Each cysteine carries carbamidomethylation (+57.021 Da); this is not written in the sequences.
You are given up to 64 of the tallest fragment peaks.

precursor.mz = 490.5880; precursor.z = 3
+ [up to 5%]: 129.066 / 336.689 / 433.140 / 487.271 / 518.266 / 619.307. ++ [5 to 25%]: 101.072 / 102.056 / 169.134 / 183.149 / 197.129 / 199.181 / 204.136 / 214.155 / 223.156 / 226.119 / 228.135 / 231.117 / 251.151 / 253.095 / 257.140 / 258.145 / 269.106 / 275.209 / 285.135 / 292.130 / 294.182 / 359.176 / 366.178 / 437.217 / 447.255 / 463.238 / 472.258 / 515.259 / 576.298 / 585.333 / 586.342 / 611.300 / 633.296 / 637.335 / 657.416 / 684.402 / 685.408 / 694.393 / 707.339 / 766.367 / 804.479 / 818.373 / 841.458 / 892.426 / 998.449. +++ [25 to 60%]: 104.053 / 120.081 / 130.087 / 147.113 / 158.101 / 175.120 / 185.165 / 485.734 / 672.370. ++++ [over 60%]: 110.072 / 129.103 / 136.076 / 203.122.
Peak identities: 147.113 [y1 +K], 204.136 [y2 +G], 518.266 [y4 +WQ], 633.296 [y5 +D], 892.426 [y7 +MK], 515.259 [y8 2+ +H], 129.103 [y1-H2O], 130.087 [y1-NH3], 185.165 [a2], 366.178 [internal LDH], 101.072 [imm(Q)], 104.053 [imm(M)], 110.072 [imm(H)]
Suggested sequence: VILDHMKDWQGK
Confidence: near certain, 98%
Other contenders: none close
Backbone bonds with an ion: 6 of 11
Protein: Sco1 (NCU03177, Q7SEV5)
Location: 267-278

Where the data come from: Organism of origin: Neurospora crassa. Experimental condition: strain: FGSC 2489; genotype: wild type; medium: Vogel's salts, pre-grown on 2% sucrose; treatment: D-xylose; dose: 2 mM; time: 2 minute. Proteins were digested with trypsin. MS/MS acquired on Q Exactive.